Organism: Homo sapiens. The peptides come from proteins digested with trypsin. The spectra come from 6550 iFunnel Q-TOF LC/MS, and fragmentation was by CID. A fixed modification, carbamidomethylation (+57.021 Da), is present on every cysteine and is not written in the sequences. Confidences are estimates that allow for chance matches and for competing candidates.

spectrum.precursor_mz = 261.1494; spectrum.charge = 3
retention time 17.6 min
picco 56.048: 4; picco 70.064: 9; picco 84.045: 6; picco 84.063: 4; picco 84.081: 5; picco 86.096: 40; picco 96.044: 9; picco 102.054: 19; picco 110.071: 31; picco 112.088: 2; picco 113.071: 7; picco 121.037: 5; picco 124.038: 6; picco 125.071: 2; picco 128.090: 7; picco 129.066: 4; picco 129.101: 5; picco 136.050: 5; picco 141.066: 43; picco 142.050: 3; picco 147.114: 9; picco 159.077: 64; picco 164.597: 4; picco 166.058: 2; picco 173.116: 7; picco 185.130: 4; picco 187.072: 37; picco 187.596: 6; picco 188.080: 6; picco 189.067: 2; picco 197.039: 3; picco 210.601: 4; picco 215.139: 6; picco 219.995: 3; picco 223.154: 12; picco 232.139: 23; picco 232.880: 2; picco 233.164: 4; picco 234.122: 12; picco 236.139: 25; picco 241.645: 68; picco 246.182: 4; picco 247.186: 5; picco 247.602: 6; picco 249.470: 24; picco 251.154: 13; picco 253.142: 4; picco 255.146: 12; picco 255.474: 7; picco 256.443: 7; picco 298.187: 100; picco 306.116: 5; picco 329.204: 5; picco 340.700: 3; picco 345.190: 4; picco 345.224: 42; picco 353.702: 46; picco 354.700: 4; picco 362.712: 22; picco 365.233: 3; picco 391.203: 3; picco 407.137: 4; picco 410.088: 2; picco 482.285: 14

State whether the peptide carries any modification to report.
No, there is none to report.

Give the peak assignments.
| m/z | ion |
|---|---|
| 232.14 | y(2) |
| 345.22 | y(3) |
| 173.12 | y(3)++ |
| 482.29 | y(4) |
| 241.65 | y(4)++ |
| 298.19 | y(5)++ |
| 362.71 | y(6)++ |
| 187.07 | b(2) |
| 353.70 | y(6)-H2O++ |
| 159.08 | a(2) |
| 255.15 | precursor-H2O+++ |
| 255.47 | precursor-NH3+++ |
| 84.05 | imm(E-H2O) |
| 86.10 | imm(L/I) |
| 102.05 | imm(E) |
| 110.07 | imm(H) |
| 112.09 | imm(R-NH3) |

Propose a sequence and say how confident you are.
GEIHLGR (0.95)